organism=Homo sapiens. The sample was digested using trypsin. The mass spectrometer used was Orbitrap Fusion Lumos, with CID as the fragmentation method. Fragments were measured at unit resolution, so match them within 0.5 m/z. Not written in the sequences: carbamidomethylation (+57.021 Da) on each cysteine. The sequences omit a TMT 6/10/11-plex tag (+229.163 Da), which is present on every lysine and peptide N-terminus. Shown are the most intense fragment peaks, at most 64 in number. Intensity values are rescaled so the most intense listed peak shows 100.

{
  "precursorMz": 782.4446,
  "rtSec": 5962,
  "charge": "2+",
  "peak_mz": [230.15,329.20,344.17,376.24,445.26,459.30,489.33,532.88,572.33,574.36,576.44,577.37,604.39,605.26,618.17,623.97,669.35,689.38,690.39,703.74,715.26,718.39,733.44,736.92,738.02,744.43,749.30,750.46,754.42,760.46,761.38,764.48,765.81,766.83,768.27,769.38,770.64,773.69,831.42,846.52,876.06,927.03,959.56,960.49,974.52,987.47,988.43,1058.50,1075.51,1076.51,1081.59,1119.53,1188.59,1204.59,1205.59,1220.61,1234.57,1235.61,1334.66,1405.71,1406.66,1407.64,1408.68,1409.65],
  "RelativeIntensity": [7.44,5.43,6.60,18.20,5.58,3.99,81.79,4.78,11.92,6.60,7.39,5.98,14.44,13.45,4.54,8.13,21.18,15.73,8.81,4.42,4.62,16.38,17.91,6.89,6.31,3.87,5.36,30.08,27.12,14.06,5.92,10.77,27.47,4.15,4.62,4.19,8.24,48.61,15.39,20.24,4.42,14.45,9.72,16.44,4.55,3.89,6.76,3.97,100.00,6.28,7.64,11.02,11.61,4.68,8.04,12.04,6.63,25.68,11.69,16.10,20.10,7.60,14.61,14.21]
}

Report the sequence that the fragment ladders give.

The precursor's neutral mass is 1562.875 Da, given m/z 782.4446 and charge 2+.

y ions in order from the C-terminus, measured from water plus a proton (19.018):
y1 376.24: +357.22 = K(+229.16)
y2 489.33: +113.09 = L/I
y3 604.39: +115.06 = D
y4 733.44: +129.05 = E
y5 846.52: +113.08 = L/I
y6 959.56: +113.04 = L/I
y7 1119.53: +159.97 = C(+57.02)
y8 1220.61: +101.08 = T
MH+ - last y ion: 343.27 = N with the terminal +229.16

b ladder as read from the N-terminus, with a proton (1.007) as the base:
b1 344.17: +343.16 = N with the terminal +229.16
b2 445.26: +101.09 = T
b3 605.26: +160.00 = C(+57.02)
b4 718.39: +113.13 = L/I
b5 831.42: +113.03 = L/I
b6 960.49: +129.07 = E
b7 1075.51: +115.02 = D
b8 1188.59: +113.08 = L/I
Last b ion to MH+ minus water: 357.28 = K(+229.16)

Assigned peptide NTCIIEDLK, theoretical mass 1562.874 Da. The steps do not tell L from I, so the letters chosen there are not shown by the ladders.

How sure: 0.99
Marked peaks: b1 = 344.17, y1 = 376.24, b2 = 445.26, y2 = 489.33, y3 = 604.39, b3 = 605.26, b4 = 718.39, y4 = 733.44, precursor-18^2+ = 773.69, b5 = 831.42, y5 = 846.52, y6 = 959.56, b6 = 960.49, b7-17 = 1058.50, b7 = 1075.51, b7 iso1 = 1076.51, y7 = 1119.53, b8 = 1188.59, y8 = 1220.61